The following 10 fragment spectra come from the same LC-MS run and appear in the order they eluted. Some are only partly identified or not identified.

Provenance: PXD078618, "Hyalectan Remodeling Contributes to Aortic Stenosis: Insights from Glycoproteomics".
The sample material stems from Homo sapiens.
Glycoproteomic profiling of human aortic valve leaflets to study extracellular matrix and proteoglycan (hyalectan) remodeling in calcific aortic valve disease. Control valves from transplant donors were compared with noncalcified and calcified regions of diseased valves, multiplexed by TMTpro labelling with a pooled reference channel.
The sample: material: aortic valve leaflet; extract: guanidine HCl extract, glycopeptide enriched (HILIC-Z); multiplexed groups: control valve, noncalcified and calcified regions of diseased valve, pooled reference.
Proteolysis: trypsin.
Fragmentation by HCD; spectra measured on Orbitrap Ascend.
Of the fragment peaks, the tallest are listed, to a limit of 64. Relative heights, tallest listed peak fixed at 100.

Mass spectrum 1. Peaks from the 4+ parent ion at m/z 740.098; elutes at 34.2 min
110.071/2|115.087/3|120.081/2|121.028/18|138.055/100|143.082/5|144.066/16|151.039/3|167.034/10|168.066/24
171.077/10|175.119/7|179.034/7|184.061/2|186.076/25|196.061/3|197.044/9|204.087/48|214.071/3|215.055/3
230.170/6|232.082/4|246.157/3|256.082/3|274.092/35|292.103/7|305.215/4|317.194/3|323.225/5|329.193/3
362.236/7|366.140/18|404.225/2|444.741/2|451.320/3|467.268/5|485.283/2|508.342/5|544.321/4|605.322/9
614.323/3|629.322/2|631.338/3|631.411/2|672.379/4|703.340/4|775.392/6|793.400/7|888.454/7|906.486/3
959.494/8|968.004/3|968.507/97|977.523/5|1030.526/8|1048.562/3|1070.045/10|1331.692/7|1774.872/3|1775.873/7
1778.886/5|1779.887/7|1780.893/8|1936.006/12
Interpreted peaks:
- y1, 175.119
- y2, 246.157
- y3, 317.194
- y5, 544.321
- y6, 672.379
- y8, 888.454
- y9, 959.494
- y10, 1030.526
- y13, 1331.692
- b1, 362.236
- b3, 605.322
- b5, 793.400
- b6, 906.486
- b7, 977.523
- b8, 1048.562
- y12-NH3²⁺, 614.323
- b5-H2O, 775.392
- HexNAc fragment oxonium, 138.055
- HexNAc fragment oxonium, 144.066
- HexNAc-2H2O oxonium, 168.066
- HexNAc-H2O oxonium, 186.076
- HexNAc oxonium, 204.087
- NeuAc-H2O oxonium, 274.092
- NeuAc oxonium, 292.103
- HexHexNAc oxonium, 366.140
- Y0²⁺, 968.507
- Y1²⁺, 1070.045
- Y0, 1936.006
- AA-CO internal, 115.087
- AA internal, 143.082
- tag ion, 305.215
Call: (+304.21)-GQDSTIAASEQQVAAR with O-linked sugar of composition HexNAc2Hex2NeuAc1 (+1021.360 Da) (unlocalised)
Estimated probability: 90%
Neutral mass: 2956.363 Da

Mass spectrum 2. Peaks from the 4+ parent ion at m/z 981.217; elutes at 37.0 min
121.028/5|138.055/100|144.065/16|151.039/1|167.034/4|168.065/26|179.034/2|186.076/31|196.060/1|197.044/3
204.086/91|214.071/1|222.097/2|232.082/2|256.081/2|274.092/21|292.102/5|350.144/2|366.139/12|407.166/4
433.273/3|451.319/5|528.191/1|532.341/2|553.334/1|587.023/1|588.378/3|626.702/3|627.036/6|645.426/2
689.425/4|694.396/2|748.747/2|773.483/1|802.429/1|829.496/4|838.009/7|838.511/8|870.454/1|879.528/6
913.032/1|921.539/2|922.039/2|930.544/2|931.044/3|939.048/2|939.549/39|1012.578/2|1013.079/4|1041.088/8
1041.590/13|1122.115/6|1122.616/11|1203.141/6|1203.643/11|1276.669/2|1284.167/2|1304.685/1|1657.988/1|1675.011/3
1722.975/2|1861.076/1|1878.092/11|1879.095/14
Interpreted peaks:
- y1, 451.319
- y2, 588.378
- y3, 689.425
- b1, 433.273
- b2, 532.341
- b3, 645.426
- b4, 773.483
- y6-H2O, 1012.578
- HexNAc fragment oxonium, 138.055
- HexNAc fragment oxonium, 144.065
- HexNAc-2H2O oxonium, 168.065
- HexNAc-H2O oxonium, 186.076
- HexNAc oxonium, 204.086
- NeuAc-H2O oxonium, 274.092
- NeuAc oxonium, 292.102
- HexHexNAc oxonium, 366.139
- Hex2HexNAc oxonium, 528.191
- Y1³⁺, 626.702
- Y2³⁺, 694.396
- Y4³⁺, 802.429
- Y0²⁺, 838.009
- Y1²⁺, 939.549
- Y2²⁺, 1041.088
- Y3²⁺, 1122.115
- Y4²⁺, 1203.141
- Y5²⁺, 1284.167
- Y0, 1675.011
- Y1, 1878.092
- Y1³⁺ isotope, 627.036
- Y0²⁺ isotope, 838.511
- Y2²⁺ isotope, 1041.590
- Y3²⁺ isotope, 1122.616
- Y4²⁺ isotope, 1203.643
- Y1 isotope, 1879.095
Call: (+304.21)-QVIQNVTHK(+304.21) plus an N-glycan near 2247 Da; its composition is open
Estimated probability: 90%
Neutral mass: 3920.839 Da

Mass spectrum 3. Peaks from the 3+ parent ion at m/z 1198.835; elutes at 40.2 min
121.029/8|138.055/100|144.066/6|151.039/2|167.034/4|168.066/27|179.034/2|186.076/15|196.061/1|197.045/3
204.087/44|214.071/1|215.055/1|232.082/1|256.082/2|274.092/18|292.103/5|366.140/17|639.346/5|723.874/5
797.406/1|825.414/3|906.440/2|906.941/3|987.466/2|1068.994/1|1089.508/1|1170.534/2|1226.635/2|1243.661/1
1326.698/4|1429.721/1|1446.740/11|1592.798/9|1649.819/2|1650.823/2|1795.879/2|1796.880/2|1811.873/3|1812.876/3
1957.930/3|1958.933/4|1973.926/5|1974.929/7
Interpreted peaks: no assignments
Call: unidentified
Neutral mass: 3593.483 Da

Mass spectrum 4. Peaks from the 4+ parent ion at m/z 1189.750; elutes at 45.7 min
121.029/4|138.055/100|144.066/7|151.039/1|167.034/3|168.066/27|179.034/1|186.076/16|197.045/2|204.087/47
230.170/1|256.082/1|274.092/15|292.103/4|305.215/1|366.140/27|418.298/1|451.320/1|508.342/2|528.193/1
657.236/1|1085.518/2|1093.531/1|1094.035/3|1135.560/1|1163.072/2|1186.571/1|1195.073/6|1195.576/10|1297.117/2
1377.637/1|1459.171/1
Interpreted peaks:
- y1, 451.320
- y2, 508.342
- b1, 418.298
- HexNAc fragment oxonium, 138.055
- HexNAc fragment oxonium, 144.066
- HexNAc-2H2O oxonium, 168.066
- HexNAc-H2O oxonium, 186.076
- HexNAc oxonium, 204.087
- NeuAc-H2O oxonium, 274.092
- NeuAc oxonium, 292.103
- HexHexNAc oxonium, 366.140
- Hex2HexNAc oxonium, 528.193
- HexHexNAcNeuAc oxonium, 657.236
- Y0²⁺, 1093.531
- Y1²⁺, 1195.073
- Y3²⁺, 1377.637
- tag ion, 305.215
- Y1²⁺ isotope, 1195.576
Call: (+304.21)-ISEEN(+2569.90)ETTC(+57.02)YM(+15.99)GK(+304.21)
Estimated probability: 90%
Modified residues: a TMTpro tag on the N-terminus, an N-glycan of composition HexNAc5Hex6NeuAc2 on N5, carbamidomethylation on C9, oxidation on M11 and a TMTpro tag on K13 | Neutral mass: 4754.971 Da

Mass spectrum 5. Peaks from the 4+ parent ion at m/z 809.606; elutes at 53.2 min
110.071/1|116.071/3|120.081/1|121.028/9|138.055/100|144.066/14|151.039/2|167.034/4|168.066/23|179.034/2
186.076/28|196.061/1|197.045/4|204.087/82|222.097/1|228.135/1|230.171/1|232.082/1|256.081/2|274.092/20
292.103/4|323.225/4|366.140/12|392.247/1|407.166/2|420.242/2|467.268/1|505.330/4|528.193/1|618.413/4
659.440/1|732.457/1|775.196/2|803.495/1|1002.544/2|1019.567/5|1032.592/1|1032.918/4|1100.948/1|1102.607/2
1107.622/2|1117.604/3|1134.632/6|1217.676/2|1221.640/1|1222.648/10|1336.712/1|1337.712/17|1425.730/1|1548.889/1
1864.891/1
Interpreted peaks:
- y1, 116.071
- b1, 392.247
- b2, 505.330
- b3, 618.413
- b4, 732.457
- b5, 803.495
- b7, 1019.567
- b7-NH3, 1002.544
- HexNAc fragment oxonium, 138.055
- HexNAc fragment oxonium, 144.066
- HexNAc-2H2O oxonium, 168.066
- HexNAc-H2O oxonium, 186.076
- HexNAc oxonium, 204.087
- NeuAc-H2O oxonium, 274.092
- NeuAc oxonium, 292.103
- HexHexNAc oxonium, 366.140
- Hex2HexNAc oxonium, 528.193
- Y0, 1134.632
- Y1, 1337.712
- Y4, 1864.891
- IN internal, 228.135
Call: (+304.21)-SIINATDP carrying about 2101 Da of N-glycan of unsettled composition
Estimated probability: 90%
Neutral mass: 3234.395 Da

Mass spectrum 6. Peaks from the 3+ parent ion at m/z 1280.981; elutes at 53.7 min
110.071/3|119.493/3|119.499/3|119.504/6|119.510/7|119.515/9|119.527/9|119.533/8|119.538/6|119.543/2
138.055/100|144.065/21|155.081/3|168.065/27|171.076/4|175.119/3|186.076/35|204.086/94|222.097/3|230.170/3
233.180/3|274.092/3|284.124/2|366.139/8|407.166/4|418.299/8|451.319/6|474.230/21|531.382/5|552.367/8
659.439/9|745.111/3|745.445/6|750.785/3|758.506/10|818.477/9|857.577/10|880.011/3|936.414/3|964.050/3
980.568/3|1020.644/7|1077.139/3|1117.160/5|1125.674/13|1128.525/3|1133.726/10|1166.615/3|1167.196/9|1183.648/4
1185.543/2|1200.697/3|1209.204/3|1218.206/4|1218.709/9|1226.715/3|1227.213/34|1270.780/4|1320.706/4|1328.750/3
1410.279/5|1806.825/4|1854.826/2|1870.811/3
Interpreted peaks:
- y1, 451.319
- y2, 552.367
- y6, 980.568
- b1, 418.299
- b2, 531.382
- b3, 659.439
- b4, 758.506
- b5, 857.577
- b6, 1020.644
- b7, 1133.726
- b8, 1270.780
- HexNAc fragment oxonium, 138.055
- HexNAc fragment oxonium, 144.065
- HexNAc-2H2O oxonium, 168.065
- HexNAc-H2O oxonium, 186.076
- HexNAc oxonium, 204.086
- HexHexNAc oxonium, 366.139
- Y0³⁺, 750.785
- Y1³⁺, 818.477
- Y0²⁺, 1125.674
- Y1²⁺, 1227.213
- Y2²⁺, 1328.750
- immonium H, 110.071
Call: (+304.21)-LLQVVYLHSNNITK(+304.21), glycosylated (about 1591 Da of glycan, composition uncertain)
Estimated probability: 90%
Neutral mass: 3839.921 Da

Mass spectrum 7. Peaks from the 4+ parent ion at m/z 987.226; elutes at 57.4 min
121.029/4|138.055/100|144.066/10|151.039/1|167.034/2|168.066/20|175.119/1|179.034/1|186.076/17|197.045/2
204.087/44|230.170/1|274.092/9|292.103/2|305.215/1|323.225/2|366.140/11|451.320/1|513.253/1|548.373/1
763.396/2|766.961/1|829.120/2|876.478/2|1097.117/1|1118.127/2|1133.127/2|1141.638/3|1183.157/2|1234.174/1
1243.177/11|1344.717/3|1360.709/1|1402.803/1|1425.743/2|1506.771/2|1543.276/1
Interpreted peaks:
- y1, 175.119
- y4, 513.253
- y6, 763.396
- y7, 876.478
- y12, 1402.803
- HexNAc fragment oxonium, 138.055
- HexNAc fragment oxonium, 144.066
- HexNAc-2H2O oxonium, 168.066
- HexNAc-H2O oxonium, 186.076
- HexNAc oxonium, 204.087
- HexHexNAc oxonium, 366.140
- Y1³⁺, 829.120
- Y0²⁺, 1141.638
- Y1²⁺, 1243.177
- Y2²⁺, 1344.717
- Y3²⁺, 1425.743
- Y4²⁺, 1506.771
- tag ion, 305.215
Call: (+304.21)-NSFNISNLLVLHLSHNR carrying about 1664 Da of N-glycan of unsettled composition
Estimated probability: 90%
Neutral mass: 3944.875 Da

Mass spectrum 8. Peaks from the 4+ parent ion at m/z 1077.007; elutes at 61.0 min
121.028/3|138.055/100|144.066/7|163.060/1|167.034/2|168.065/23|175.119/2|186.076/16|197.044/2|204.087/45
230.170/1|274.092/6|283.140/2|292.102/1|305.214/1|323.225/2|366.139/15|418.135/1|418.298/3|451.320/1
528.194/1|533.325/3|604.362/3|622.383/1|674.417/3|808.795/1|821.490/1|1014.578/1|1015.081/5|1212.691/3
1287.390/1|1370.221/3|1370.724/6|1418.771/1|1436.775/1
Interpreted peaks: no assignments
Call: no peptide assigned
Neutral mass: 4303.999 Da

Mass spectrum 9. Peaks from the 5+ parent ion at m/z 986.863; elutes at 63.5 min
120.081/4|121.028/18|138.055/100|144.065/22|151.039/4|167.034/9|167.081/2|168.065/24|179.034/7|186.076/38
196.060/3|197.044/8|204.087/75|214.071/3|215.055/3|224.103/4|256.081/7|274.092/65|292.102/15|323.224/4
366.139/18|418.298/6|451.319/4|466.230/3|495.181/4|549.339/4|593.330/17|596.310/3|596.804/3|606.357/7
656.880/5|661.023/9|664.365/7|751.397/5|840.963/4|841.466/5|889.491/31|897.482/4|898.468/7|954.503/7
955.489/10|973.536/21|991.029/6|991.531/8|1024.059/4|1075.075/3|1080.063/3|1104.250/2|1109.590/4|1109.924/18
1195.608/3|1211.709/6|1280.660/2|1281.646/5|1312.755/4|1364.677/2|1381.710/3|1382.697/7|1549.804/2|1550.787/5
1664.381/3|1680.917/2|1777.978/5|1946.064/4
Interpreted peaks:
- y1, 451.319
- y8, 1211.709
- y8²⁺, 606.357
- y9, 1312.755
- y9²⁺, 656.880
- y13, 1680.917
- y13²⁺, 840.963
- y14, 1777.978
- y14²⁺, 889.491
- y14³⁺, 593.330
- y16, 1946.064
- y16²⁺, 973.536
- y17²⁺, 1024.059
- b1, 418.298
- b2, 549.339
- b5, 897.482
- b6, 954.503
- b10, 1280.660
- b11, 1381.710
- b13, 1549.804
- b11-NH3, 1364.677
- HexNAc fragment oxonium, 138.055
- HexNAc fragment oxonium, 144.065
- HexNAc-2H2O oxonium, 168.065
- HexNAc-H2O oxonium, 186.076
- HexNAc oxonium, 204.087
- NeuAc-H2O oxonium, 274.092
- NeuAc oxonium, 292.102
- HexHexNAc oxonium, 366.139
- Y0³⁺, 1109.590
- PPGVD internal, 466.230
- immonium F, 120.081
- y13²⁺ isotope, 841.466
Call: (+304.21)-IMNSFGPSAATPAPPGVDTPPPSRPEK(+304.21) + O-linked sugar of composition HexNAc2Hex2NeuAc3 (+1603.551 Da) (site open)
Estimated probability: 90%
Neutral mass: 4929.279 Da

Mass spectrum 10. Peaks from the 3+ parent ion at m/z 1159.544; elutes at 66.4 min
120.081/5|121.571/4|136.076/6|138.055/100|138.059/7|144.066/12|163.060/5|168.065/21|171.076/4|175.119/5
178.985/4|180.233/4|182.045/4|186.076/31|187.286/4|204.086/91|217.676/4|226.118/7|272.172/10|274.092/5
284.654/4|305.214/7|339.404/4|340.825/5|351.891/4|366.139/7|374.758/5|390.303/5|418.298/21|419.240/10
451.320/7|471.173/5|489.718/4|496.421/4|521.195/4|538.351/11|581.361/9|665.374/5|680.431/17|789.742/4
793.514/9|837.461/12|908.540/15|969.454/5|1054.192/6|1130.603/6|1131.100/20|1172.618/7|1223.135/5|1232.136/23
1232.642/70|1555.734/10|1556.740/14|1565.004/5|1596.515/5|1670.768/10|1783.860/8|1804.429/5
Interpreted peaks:
- y1, 175.119
- y2, 272.172
- y3, 419.240
- y5, 665.374
- y7, 837.461
- b1, 418.298
- b2, 581.361
- b3, 680.431
- b4, 793.514
- b5, 908.540
- a1, 390.303
- HexNAc fragment oxonium, 138.055
- HexNAc fragment oxonium, 144.066
- HexNAc-2H2O oxonium, 168.065
- HexNAc-H2O oxonium, 186.076
- HexNAc oxonium, 204.086
- HexHexNAc oxonium, 366.139
- Y0²⁺, 1130.603
- Y1²⁺, 1232.136
- immonium F, 120.081
- immonium Y, 136.076
- tag ion, 305.214
Call: (+304.21)-IYVLDGTQN(+1216.42)DTAFVFPR
Estimated probability: 90%
Modified residues: a TMTpro tag on the N-terminus and an N-glycan of composition HexNAc2Hex5 on N9 | Neutral mass: 3475.610 Da